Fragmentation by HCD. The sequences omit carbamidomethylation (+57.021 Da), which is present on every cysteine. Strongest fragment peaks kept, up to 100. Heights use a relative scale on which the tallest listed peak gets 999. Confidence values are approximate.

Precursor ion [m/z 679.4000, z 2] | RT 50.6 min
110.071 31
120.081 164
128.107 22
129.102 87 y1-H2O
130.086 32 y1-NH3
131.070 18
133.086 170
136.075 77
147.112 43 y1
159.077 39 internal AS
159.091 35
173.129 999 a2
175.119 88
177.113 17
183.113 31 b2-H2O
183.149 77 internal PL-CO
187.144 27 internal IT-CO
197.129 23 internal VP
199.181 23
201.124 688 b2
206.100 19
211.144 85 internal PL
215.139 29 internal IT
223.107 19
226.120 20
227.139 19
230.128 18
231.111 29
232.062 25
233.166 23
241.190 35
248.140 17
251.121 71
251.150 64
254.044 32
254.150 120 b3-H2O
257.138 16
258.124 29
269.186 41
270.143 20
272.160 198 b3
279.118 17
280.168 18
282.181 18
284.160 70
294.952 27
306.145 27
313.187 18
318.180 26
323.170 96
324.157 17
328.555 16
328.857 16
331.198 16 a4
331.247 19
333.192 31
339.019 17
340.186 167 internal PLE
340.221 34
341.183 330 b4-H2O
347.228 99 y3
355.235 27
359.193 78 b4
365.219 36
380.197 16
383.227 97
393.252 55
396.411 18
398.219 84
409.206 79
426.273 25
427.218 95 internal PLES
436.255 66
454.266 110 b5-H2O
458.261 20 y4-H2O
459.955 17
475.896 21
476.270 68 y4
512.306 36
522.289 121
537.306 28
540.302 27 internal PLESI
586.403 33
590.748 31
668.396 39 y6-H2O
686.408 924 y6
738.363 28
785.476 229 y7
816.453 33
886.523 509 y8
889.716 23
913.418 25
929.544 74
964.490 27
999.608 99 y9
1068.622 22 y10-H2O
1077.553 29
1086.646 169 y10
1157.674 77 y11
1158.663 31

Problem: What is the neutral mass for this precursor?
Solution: 1356.785 Da, the result of (m/z minus 1.00728) times 2.

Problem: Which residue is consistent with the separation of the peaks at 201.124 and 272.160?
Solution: It works out to 71.036, which fits alanine (A) (residue mass 71.037).

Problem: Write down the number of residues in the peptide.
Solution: Number of residues: 13.

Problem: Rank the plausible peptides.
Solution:
1. SLASITVPLESIK (99%)